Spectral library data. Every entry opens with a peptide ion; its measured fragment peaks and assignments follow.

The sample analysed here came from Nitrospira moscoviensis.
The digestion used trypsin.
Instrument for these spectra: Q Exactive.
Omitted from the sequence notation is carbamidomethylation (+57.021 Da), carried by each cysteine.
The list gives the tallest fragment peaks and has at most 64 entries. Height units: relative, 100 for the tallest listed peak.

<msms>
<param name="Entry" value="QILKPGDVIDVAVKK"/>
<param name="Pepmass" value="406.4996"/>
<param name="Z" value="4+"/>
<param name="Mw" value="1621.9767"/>
<mz>117.591 119.048 120.080 124.157 129.065 129.093 129.102 130.064 130.086 136.075 143.117 147.112 153.585 167.055 175.118 178.052 187.107 196.145 197.128 214.153 215.102 219.149 223.063 223.159 224.137 228.131 228.170 244.826 247.142 270.108 275.206 278.675 286.140 341.178 359.205 361.187 369.176 369.289 374.276 389.177 403.251 412.123 417.245 445.313 448.313 459.791 531.301 531.805 544.380 570.834 597.292 659.408 735.397 790.945 794.872</mz>
<RelativeIntensity>6 5 20 4 11 7 100 6 7 39 7 16 4 5 12 10 9 9 28 5 6 6 10 6 7 4 5 4 8 17 21 4 6 7 5 13 10 5 12 19 10 4 6 18 4 6 10 11 6 7 8 16 5 5 5</RelativeIntensity>
<ann>"" "" "" "" "" "" "y1-H2O" "" "y1-NH3" "" "" "y1" "" "" "" "" "" "" "" "a2" "" "" "" "y4 2+" "b2-H2O" "" "" "" "" "internal PGD" "y2" "" "internal DVA" "" "" "" "internal PGDV" "" "y3" "" "" "" "b8-H2O 2+" "y4" "" "" "b10-H2O 2+" "b10-H2O 2+ M+1" "y5" "y11 2+" "" "y6" "b7-NH3" "" ""</ann>
</msms>
How sure: 99%

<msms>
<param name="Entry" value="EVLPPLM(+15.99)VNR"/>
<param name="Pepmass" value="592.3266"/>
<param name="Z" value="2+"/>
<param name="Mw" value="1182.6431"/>
<mz>84.045 84.081 86.097 87.418 91.058 92.909 101.071 102.055 110.071 120.081 129.102 130.065 130.086 132.080 136.075 147.112 148.971 149.043 155.080 159.091 167.054 169.097 170.060 175.118 183.112 183.148 199.179 201.122 201.763 209.052 211.107 211.144 227.174 229.117 239.093 242.149 285.009 299.061 324.186 341.205 355.068 373.202 389.729 421.729 428.236 454.700 470.370 535.268 629.371 648.338 681.402 681.508 745.398 761.427 762.443 778.451 842.452 855.465 956.495</mz>
<RelativeIntensity>5 17 78 3 17 4 6 4 13 7 21 4 10 7 10 11 4 4 4 19 7 11 8 12 14 9 11 64 4 4 15 6 8 62 18 12 24 10 4 7 43 31 50 100 4 5 6 4 7 5 31 6 32 5 6 70 36 4 5</RelativeIntensity>
<ann>"imm(E-H2O)" "" "imm(L/I)" "" "" "" "" "a1" "" "" "" "" "" "" "" "" "" "" "" "" "" "" "" "y1" "" "internal LP-CO" "" "a2" "" "" "b2-H2O" "internal LP" "" "b2" "" "" "" "" "" "y6-CH4SO 2+" "" "y6 2+" "y7-CH4SO 2+" "y7 2+" "" "" "" "y4" "" "" "y6-CH4SO" "" "y6" "" "" "y7-CH4SO" "y7" "" ""</ann>
</msms>
How sure: 99%

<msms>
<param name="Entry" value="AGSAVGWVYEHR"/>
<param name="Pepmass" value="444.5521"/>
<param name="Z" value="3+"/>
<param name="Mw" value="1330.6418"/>
<mz>101.071 110.071 129.065 129.102 130.064 130.086 131.081 132.080 136.075 143.117 145.060 147.112 149.044 158.092 159.076 159.091 167.054 170.059 170.091 171.111 175.118 187.086 198.086 199.107 216.094 216.115 223.063 225.041 227.101 227.902 237.630 239.093 240.132 241.128 244.106 248.158 263.878 269.123 295.149 312.176 319.701 324.984 341.015 342.996 343.171 345.222 352.177 359.026 399.230 425.211 429.085 441.217 456.255 473.726 474.258 512.314 604.281 616.300 658.378 703.347 755.431 889.435 890.419 946.447</mz>
<RelativeIntensity>6 11 9 10 10 2 6 3 9 9 2 3 6 3 4 12 20 2 2 4 18 3 15 2 4 4 3 5 2 2 2 2 4 3 10 4 3 4 2 16 2 2 5 6 11 11 2 100 2 2 3 7 6 3 3 3 21 2 2 11 2 4 2 11</RelativeIntensity>
<ann>"a2" "imm(H)" "b2" "" "" "" "" "" "imm(Y)" "" "" "" "" "y1-NH3" "" "imm(W)" "" "" "" "" "y1" "" "b3-H2O" "" "b3" "" "" "" "" "" "" "" "" "" "" "" "" "b4-H2O" "y2-NH3" "y2" "" "" "" "" "y5-H2O 2+" "" "y5 2+" "" "" "b6-H2O" "" "y3" "" "y7 2+" "" "" "y4" "" "" "y5" "" "" "" "y7"</ann>
</msms>
How sure: 99%